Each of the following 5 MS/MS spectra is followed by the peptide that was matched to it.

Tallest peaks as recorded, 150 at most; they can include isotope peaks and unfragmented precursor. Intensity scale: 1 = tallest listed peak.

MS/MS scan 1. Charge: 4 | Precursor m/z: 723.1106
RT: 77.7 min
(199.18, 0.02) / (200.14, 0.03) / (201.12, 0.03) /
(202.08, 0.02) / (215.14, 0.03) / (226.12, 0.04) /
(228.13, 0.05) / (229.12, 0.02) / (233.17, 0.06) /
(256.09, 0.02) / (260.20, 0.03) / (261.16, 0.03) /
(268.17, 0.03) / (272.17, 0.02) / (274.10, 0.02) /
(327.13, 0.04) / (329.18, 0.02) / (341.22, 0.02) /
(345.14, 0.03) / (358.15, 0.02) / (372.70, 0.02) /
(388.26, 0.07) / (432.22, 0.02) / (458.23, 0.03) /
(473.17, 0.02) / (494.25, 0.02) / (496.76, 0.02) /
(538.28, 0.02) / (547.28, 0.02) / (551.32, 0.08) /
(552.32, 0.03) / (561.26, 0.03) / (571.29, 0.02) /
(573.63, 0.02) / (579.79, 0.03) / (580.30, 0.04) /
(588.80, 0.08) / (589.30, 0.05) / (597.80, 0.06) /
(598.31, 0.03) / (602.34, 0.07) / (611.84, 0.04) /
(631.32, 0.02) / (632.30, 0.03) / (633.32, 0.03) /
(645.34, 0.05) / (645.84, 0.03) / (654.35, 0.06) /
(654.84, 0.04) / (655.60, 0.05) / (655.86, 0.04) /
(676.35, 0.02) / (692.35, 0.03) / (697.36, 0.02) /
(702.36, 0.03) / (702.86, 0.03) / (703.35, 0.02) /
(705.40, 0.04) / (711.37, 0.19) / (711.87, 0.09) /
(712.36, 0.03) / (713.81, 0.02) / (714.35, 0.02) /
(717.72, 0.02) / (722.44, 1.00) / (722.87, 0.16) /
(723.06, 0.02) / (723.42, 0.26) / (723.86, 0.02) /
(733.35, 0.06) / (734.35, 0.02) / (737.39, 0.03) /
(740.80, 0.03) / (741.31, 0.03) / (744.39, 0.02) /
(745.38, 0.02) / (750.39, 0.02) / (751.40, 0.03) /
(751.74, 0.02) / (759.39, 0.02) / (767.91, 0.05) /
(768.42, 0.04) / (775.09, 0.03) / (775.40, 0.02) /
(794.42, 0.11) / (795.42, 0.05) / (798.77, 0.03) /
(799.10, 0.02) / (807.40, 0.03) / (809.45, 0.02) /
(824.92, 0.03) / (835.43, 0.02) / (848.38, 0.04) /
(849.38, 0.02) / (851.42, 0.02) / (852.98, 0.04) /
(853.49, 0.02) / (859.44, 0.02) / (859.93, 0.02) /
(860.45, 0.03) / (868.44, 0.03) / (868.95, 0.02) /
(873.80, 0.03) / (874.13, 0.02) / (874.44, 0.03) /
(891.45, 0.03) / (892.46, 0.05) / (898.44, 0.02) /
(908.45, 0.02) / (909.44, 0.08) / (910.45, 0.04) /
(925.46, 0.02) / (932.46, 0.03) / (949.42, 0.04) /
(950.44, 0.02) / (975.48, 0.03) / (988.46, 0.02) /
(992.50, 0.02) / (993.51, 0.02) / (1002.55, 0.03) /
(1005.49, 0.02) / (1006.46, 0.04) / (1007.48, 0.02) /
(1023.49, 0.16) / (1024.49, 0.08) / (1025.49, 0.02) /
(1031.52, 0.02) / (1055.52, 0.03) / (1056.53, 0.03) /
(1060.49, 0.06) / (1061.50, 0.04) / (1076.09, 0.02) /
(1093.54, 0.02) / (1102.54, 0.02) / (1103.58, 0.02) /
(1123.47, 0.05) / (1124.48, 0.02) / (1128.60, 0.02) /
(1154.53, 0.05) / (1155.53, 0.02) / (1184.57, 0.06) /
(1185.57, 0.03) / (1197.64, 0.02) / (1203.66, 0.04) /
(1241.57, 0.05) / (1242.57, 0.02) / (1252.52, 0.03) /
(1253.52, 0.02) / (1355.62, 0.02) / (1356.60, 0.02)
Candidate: KNNHHLFTTTINLNSMNDGWYGALK (near certain, 99%)
Formula: C128H193N37O38S | Explained intensity: 41% | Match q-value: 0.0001 | From protein: Tight junction protein 1 (TJP1, Q07157)
Fragment matches: [(200.14, "int. IN-CO"), (202.08, "int. NS"), (215.14, "int. TI"), (226.12, "b2-NH3"), (228.13, "int. IN"), (233.17, "int. LF-CO"), (260.20, "y2"), (261.16, "int. LF"), (329.18, "int. TIN"), (341.22, "int. INL"), (372.70, "b6(2+)"), (388.26, "y4"), (494.25, "b4"), (496.76, "b8(2+)"), (538.28, "b9-H2O(2+)"), (547.28, "b9(2+)"), (551.32, "y5"), (552.32, "y5+i"), (588.80, "b10-H2O(2+)"), (589.30, "b10-H2O(2+)+i"), (597.80, "b10(2+)"), (598.31, "b10(2+)+i"), (645.34, "b11-H2O(2+)"), (645.84, "b11-NH3(2+)"), (654.35, "b11(2+)"), (654.84, "b11(2+)+i"), (702.36, "b12-H2O(2+)"), (702.86, "b12-NH3(2+)"), (703.35, "b12-NH3(2+)+i"), (711.37, "b12(2+)"), (711.87, "b12(2+)+i"), (737.39, "y6"), (744.39, "b6"), (759.39, "b13-NH3(2+)"), (767.91, "b13(2+)"), (768.42, "b13(2+)+i"), (794.42, "y7"), (795.42, "y7+i"), (824.92, "b14(2+)"), (859.44, "b15-H2O(2+)"), (859.93, "b15-NH3(2+)"), (868.44, "b15(2+)"), (868.95, "b15(2+)+i"), (874.44, "b7-NH3"), (891.45, "b7"), (909.44, "y8"), (910.45, "y8+i"), (925.46, "b16-NH3(2+)"), (975.48, "b8-NH3"), (992.50, "b8"), (993.51, "b8+i"), (1005.49, "y9-H2O"), (1006.46, "y9-NH3"), (1023.49, "y9"), (1024.49, "y9+i"), (1025.49, "y9+2i"), (1093.54, "b9"), (1154.53, "y10"), (1155.53, "y10+i"), (1241.57, "y11"), (1242.57, "y11+i"), (1355.62, "y12")]

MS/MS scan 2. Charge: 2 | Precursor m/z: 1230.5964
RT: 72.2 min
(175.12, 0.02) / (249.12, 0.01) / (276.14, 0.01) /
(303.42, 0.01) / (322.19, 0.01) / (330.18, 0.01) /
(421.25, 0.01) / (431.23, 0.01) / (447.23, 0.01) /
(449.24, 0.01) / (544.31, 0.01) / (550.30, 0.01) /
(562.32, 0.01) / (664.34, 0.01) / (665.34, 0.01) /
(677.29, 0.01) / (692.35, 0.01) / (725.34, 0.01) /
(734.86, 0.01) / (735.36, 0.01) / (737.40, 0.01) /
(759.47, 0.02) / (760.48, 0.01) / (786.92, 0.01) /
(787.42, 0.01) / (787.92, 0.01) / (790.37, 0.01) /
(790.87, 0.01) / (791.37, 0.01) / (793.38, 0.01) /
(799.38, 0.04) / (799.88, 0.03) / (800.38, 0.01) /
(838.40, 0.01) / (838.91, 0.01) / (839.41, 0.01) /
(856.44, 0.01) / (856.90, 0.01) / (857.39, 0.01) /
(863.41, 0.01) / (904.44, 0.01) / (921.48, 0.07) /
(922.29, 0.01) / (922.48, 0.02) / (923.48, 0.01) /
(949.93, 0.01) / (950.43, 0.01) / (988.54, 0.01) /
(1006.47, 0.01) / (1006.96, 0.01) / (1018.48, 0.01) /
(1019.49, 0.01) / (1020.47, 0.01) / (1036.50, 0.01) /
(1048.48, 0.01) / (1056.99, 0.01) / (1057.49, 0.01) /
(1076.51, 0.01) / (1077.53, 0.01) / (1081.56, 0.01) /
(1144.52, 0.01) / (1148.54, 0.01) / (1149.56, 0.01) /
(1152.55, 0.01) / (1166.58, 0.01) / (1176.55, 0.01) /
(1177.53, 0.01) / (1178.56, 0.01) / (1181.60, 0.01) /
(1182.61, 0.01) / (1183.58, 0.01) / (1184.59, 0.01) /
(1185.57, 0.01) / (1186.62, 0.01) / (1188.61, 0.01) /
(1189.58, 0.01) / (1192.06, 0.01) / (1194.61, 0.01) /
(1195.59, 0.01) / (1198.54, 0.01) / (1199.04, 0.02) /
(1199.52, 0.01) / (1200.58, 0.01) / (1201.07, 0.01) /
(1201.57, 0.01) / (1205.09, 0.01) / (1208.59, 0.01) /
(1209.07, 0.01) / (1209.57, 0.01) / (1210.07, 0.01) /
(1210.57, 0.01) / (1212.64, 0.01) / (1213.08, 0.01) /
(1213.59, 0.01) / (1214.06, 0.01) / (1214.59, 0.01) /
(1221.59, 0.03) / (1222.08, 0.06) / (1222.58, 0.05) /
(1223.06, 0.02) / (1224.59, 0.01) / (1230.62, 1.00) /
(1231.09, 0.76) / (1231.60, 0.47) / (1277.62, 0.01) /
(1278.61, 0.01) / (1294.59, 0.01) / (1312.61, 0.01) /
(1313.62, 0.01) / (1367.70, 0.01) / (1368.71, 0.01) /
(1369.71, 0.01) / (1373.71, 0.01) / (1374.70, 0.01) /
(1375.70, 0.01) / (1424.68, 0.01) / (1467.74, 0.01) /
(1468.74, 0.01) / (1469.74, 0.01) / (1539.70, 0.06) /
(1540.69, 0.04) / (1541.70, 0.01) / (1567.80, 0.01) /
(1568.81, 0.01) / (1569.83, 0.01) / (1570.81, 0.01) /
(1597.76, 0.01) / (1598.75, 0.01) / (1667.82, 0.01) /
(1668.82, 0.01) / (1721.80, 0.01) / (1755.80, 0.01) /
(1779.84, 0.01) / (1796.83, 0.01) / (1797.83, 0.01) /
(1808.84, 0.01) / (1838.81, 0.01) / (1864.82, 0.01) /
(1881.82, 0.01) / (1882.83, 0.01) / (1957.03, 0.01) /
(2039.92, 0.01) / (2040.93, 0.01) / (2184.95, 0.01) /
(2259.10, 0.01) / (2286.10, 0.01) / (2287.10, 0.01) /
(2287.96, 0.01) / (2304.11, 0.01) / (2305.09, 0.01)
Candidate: FTVTIGEDEREFDKENEVFR (near certain, 99%)
Formula: C108H162N28O38 | Explained intensity: 20% | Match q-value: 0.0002 | From protein: Zinc finger CCCH domain-containing protein 18 (ZC3H18, Q86VM9)
Fragment matches: [(175.12, "y1"), (249.12, "b2"), (322.19, "y2"), (330.18, "b3-H2O"), (421.25, "y3"), (431.23, "b4-H2O"), (449.24, "b4"), (544.31, "b5-H2O"), (550.30, "y4"), (562.32, "b5"), (664.34, "y5"), (665.34, "y5+i"), (734.86, "y11(2+)"), (735.36, "y11(2+)+i"), (790.37, "y12-H2O(2+)"), (790.87, "y12-H2O(2+)+i"), (791.37, "y12-H2O(2+)+2i"), (793.38, "y6"), (799.38, "y12(2+)"), (799.88, "y12(2+)+i"), (800.38, "y12(2+)+2i"), (856.90, "y13(2+)"), (863.41, "b8"), (904.44, "y7-NH3"), (921.48, "y7"), (922.48, "y7+i"), (923.48, "y7+2i"), (949.93, "y15(2+)"), (950.43, "y15(2+)+i"), (1006.47, "y16(2+)"), (1006.96, "y16(2+)+i"), (1018.48, "y8-H2O"), (1019.49, "y8-NH3"), (1020.47, "b17(2+)"), (1036.50, "y8"), (1048.48, "y17-NH3(2+)"), (1056.99, "y17(2+)"), (1057.49, "y17(2+)+i"), (1148.54, "b10"), (1183.58, "y9"), (1184.59, "y9+i"), (1221.59, "prec-H2O(2+)"), (1222.08, "prec-NH3(2+)"), (1222.58, "prec-NH3(2+)+i"), (1277.62, "b11"), (1278.61, "b11+i"), (1294.59, "y10-H2O"), (1312.61, "y10"), (1313.62, "y10+i"), (1424.68, "b12"), (1468.74, "y11"), (1469.74, "y11+i"), (1539.70, "b13"), (1540.69, "b13+i"), (1541.70, "b13+2i"), (1597.76, "y12"), (1598.75, "y12+i"), (1667.82, "b14"), (1668.82, "b14+i"), (1779.84, "b15-NH3"), (1796.83, "b15"), (1797.83, "b15+i"), (1881.82, "y15-NH3"), (1882.83, "y15-NH3+i"), (2039.92, "b17"), (2040.93, "b17+i"), (2286.10, "b19"), (2287.10, "b19+i")]

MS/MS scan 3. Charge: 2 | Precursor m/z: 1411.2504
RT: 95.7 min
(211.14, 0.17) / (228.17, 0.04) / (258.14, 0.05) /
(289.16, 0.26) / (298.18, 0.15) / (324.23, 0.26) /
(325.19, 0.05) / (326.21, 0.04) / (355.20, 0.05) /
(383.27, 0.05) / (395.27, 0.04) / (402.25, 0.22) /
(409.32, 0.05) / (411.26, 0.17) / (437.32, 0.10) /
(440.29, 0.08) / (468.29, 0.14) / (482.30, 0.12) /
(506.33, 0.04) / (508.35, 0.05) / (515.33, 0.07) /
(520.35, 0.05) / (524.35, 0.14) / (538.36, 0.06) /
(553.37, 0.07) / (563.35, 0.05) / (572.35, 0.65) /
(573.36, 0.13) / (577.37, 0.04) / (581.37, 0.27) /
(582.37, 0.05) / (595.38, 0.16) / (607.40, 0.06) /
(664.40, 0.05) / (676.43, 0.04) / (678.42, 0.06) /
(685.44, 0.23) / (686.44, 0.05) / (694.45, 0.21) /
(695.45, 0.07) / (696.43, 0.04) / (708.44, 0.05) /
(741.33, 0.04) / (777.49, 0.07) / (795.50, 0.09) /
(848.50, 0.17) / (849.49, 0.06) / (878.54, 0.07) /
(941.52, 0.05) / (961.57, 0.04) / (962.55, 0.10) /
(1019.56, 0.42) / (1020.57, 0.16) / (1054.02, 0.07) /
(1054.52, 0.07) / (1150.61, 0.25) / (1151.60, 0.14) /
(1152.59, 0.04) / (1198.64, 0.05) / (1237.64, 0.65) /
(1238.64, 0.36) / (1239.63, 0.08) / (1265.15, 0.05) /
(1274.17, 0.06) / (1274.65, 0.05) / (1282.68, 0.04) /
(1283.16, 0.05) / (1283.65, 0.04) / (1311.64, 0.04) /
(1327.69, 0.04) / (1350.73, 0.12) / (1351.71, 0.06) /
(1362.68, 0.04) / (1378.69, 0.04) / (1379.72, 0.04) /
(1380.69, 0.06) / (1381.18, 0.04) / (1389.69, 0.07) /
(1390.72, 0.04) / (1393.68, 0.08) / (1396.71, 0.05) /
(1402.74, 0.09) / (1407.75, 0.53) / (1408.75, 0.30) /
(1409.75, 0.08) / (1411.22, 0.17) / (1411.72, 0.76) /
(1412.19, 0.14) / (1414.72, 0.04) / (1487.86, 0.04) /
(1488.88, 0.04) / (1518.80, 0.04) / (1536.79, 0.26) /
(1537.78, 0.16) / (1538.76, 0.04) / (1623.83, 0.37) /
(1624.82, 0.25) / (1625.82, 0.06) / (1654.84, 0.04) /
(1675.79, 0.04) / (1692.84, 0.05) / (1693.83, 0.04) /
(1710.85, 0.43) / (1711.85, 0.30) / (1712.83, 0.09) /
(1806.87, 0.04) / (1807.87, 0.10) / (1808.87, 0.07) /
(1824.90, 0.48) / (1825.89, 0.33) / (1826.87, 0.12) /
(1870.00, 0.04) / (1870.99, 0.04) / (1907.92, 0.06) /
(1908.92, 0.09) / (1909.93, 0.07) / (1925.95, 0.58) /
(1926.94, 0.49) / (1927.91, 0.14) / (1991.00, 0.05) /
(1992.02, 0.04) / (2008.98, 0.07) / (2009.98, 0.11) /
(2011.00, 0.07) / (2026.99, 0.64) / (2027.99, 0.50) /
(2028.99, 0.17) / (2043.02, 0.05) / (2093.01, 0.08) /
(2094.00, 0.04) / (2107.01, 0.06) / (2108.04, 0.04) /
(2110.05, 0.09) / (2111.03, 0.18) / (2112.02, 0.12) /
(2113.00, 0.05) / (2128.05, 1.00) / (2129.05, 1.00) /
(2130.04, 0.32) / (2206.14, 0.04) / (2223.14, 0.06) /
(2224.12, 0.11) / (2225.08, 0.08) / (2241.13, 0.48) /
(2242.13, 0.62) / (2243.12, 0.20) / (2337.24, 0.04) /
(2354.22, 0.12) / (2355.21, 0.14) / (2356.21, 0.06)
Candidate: AVSPLLLTTTNSSEGLSMGNYIGLINR (near certain, 99%)
Formula: C122H205N33O41S | Explained intensity: 77% | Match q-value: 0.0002 | From protein: Interferon-induced, double-stranded RNA-activated protein kinase (EIF2AK2, P19525)
Fragment matches: [(211.14, "int. PL"), (258.14, "b3"), (289.16, "y2"), (298.18, "int. SPL"), (324.23, "int. PLL"), (355.20, "b4"), (402.25, "y3"), (411.26, "int. SPLL"), (440.29, "a5"), (468.29, "b5"), (515.33, "y4"), (538.36, "int. PLLLT"), (553.37, "a6"), (563.35, "b6-H2O"), (572.35, "y5"), (573.36, "y5+i"), (581.37, "b6"), (582.37, "b6+i"), (676.43, "b7-H2O"), (685.44, "y6"), (686.44, "y6+i"), (694.45, "b7"), (695.45, "b7+i"), (777.49, "b8-H2O"), (795.50, "b8"), (848.50, "y7"), (878.54, "b9-H2O"), (962.55, "y8"), (1019.56, "y9"), (1020.57, "y9+i"), (1150.61, "y10"), (1151.60, "y10+i"), (1237.64, "y11"), (1238.64, "y11+i"), (1239.63, "y11+2i"), (1274.17, "y24-NH3(2+)"), (1282.68, "y24(2+)"), (1350.73, "y12"), (1390.72, "y13-NH3"), (1402.74, "prec-NH3(2+)"), (1407.75, "y13"), (1408.75, "y13+i"), (1409.75, "y13+2i"), (1518.80, "y14-H2O"), (1536.79, "y14"), (1537.78, "y14+i"), (1623.83, "y15"), (1624.82, "y15+i"), (1625.82, "y15+2i"), (1654.84, "b17-NH3"), (1692.84, "y16-H2O"), (1693.83, "y16-H2O+i"), (1710.85, "y16"), (1711.85, "y16+i"), (1806.87, "y17-H2O"), (1807.87, "y17-NH3"), (1808.87, "y17-NH3+i"), (1824.90, "y17"), (1907.92, "y18-H2O"), (1908.92, "y18-NH3"), (1909.93, "y18-NH3+i"), (1925.95, "y18"), (1926.94, "y18+i"), (2008.98, "y19-H2O"), (2009.98, "y19-NH3"), (2026.99, "y19"), (2027.99, "y19+i"), (2028.99, "y19+2i"), (2110.05, "y20-H2O"), (2111.03, "y20-NH3"), (2112.02, "y20-NH3+i"), (2128.05, "y20"), (2129.05, "y20+i"), (2130.04, "y20+2i"), (2223.14, "y21-H2O"), (2224.12, "y21-NH3"), (2241.13, "y21"), (2242.13, "y21+i"), (2243.12, "y21+2i"), (2354.22, "y22"), (2355.21, "y22+i"), (2356.21, "y22+2i")]

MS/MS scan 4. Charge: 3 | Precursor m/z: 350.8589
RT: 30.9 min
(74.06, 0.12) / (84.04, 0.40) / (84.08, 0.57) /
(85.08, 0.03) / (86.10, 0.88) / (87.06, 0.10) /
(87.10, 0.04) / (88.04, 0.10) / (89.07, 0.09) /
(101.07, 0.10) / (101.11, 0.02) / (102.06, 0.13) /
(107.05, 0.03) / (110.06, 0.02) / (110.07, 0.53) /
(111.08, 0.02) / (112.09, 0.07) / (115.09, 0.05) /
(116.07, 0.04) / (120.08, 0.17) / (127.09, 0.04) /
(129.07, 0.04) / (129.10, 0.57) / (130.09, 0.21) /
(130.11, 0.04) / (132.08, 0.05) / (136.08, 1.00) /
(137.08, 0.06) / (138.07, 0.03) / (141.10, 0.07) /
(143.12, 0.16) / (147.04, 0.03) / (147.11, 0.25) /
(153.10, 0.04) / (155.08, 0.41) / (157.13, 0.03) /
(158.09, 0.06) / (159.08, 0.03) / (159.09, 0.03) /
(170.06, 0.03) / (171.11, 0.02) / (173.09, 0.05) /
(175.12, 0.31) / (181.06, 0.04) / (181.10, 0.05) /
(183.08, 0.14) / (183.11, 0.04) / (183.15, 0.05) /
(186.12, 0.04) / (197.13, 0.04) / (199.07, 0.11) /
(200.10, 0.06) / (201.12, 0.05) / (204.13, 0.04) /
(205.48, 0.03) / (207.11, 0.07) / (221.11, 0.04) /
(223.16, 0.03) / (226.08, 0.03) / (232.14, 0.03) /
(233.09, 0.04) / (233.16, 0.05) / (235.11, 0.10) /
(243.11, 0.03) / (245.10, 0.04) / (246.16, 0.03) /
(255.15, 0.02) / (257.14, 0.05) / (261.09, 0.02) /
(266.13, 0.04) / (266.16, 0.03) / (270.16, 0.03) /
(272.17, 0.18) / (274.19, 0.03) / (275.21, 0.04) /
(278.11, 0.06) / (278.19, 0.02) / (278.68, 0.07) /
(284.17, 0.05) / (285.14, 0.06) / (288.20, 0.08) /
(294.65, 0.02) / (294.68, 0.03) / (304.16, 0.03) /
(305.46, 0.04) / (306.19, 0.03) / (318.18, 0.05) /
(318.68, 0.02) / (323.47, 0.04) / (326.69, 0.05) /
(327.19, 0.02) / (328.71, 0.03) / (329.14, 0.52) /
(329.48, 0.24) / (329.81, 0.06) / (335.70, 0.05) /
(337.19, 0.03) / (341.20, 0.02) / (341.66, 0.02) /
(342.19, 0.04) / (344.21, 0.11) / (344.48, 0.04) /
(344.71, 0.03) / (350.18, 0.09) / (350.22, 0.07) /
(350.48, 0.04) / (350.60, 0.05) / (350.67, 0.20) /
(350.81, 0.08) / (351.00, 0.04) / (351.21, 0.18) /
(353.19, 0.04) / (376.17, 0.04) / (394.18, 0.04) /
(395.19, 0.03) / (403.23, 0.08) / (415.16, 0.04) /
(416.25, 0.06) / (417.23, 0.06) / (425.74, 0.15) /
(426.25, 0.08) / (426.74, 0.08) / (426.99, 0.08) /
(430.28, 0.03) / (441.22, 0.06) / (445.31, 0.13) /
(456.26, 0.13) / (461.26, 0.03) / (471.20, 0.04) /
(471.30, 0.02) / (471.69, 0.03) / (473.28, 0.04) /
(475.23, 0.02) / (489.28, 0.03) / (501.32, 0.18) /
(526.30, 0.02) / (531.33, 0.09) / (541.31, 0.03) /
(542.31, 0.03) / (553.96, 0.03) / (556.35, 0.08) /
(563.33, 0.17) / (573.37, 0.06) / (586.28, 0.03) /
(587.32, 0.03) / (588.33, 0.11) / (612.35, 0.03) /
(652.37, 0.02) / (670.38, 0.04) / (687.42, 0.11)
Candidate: EAYNQGLKK (near certain, 99%)
Formula: C46H75N13O15 | Explained intensity: 42% | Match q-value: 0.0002 | From protein: Pre-mRNA-processing factor 6 (PRPF6, O94906)
Fragment matches: [(74.06, "y1(2+)"), (84.04, "immonium E-H2O"), (84.08, "immonium K-NH3"), (85.08, "immonium K-NH3+i"), (86.10, "immonium L/I"), (87.06, "immonium N"), (87.10, "immonium L/I+i"), (101.07, "immonium Q"), (101.11, "immonium K"), (102.06, "a1"), (129.10, "y1-H2O"), (130.09, "y1-NH3"), (130.11, "y1-H2O+i"), (136.08, "immonium Y"), (137.08, "immonium Y+i"), (147.11, "y1"), (173.09, "a2"), (183.08, "b2-H2O"), (223.16, "y4(2+)"), (275.21, "y2"), (278.68, "y5-NH3(2+)"), (335.70, "y6-NH3(2+)"), (344.21, "y6(2+)"), (344.71, "y6(2+)+i"), (417.23, "y7-NH3(2+)"), (425.74, "y7(2+)"), (426.25, "y7(2+)+i"), (445.31, "y4"), (556.35, "y5-NH3"), (573.37, "y5"), (670.38, "y6-NH3"), (687.42, "y6")]

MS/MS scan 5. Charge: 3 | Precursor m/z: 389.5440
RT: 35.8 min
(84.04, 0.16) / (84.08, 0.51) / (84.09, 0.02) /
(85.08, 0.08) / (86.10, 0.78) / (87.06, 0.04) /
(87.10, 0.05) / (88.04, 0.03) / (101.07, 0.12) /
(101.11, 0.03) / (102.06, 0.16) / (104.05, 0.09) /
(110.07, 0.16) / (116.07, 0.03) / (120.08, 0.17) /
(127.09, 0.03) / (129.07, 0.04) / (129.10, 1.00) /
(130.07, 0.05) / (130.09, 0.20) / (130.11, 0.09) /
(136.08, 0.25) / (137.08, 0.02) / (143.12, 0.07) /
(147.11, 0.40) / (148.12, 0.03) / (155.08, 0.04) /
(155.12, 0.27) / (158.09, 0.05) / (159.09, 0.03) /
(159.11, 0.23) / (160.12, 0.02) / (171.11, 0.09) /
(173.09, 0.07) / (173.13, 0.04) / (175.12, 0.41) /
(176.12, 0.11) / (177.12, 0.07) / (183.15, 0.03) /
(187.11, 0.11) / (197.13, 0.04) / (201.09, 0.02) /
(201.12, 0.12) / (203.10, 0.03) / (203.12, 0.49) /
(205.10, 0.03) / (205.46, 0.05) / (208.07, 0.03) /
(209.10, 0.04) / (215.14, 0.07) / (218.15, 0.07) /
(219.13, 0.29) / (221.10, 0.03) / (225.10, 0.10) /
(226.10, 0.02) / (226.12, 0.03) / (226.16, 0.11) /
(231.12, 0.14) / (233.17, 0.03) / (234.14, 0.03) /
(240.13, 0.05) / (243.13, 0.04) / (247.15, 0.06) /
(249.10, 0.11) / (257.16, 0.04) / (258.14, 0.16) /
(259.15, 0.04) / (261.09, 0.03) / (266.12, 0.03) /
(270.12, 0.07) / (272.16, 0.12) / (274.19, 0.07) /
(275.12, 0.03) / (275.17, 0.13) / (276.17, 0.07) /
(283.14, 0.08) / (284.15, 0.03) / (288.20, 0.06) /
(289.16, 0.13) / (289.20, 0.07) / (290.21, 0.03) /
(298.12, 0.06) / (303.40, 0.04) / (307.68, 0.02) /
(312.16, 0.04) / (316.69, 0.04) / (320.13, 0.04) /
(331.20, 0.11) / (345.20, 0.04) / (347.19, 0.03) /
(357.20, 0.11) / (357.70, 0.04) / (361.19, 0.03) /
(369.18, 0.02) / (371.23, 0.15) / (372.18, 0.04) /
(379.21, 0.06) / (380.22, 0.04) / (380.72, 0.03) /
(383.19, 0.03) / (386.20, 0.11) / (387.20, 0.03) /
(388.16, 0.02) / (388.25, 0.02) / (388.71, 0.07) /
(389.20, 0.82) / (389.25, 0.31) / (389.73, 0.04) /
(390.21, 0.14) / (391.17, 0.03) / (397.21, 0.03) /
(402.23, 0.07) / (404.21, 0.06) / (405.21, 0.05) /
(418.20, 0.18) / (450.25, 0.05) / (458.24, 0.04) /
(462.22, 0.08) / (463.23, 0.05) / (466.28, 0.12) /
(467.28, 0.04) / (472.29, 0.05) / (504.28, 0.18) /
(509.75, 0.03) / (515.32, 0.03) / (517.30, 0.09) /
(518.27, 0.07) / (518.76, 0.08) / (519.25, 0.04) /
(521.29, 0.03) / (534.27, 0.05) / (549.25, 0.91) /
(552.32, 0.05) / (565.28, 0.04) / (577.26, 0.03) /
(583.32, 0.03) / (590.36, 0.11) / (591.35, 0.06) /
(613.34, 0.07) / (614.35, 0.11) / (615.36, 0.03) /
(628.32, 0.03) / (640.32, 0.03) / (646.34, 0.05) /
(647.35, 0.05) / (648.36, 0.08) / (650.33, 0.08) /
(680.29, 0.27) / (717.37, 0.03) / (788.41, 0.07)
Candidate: LQHAAELEQK (near certain, 99%)
Formula: C50H83N15O17 | Explained intensity: 32% | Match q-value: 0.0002 | From protein: Inositol 1,4,5-trisphosphate-gated calcium channel ITPR2 (ITPR2, Q14571)
Fragment matches: [(84.04, "immonium E-H2O"), (84.08, "immonium K-NH3"), (85.08, "immonium K-NH3+i"), (86.10, "immonium L/I"), (87.10, "immonium L/I+i"), (101.07, "immonium Q"), (101.11, "immonium K"), (102.06, "immonium E"), (110.07, "immonium H"), (129.10, "y1-H2O"), (130.09, "y1-NH3"), (130.11, "y1-H2O+i"), (147.11, "y1"), (148.12, "y1+i"), (257.16, "y2-H2O"), (258.14, "y2-NH3"), (259.15, "y2-NH3+i"), (275.17, "y2"), (379.21, "b3"), (386.20, "y3-H2O"), (387.20, "y3-H2O+i"), (404.21, "y3"), (450.25, "b4"), (463.23, "y8(2+)"), (517.30, "y4"), (518.27, "y9-H2O(2+)"), (518.76, "y9-NH3(2+)"), (521.29, "b5"), (628.32, "y5-H2O"), (646.34, "y5"), (650.33, "b6"), (717.37, "y6"), (788.41, "y7")]

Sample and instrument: Organism of origin: Homo sapiens. The study examines how H3.3K27M oncohistones drive CREB5/ID1 expression to sustain stem-like states in diffuse intrinsic pontine glioma cells, and how CREB5 cooperates with BRG1. Flag-tag immunoprecipitation coupled with mass spectrometry was used to identify interaction partners of a Flag-tagged bait, compared with an empty-vector control. Conditions of this sample: material: anti-Flag immunoprecipitate from whole-cell lysate; extract: Flag affinity pull-down, SDS-PAGE gel bands. The digest was prepared with trypsin. Tandem mass spectra were obtained on Q Exactive HF by means of HCD fragmentation.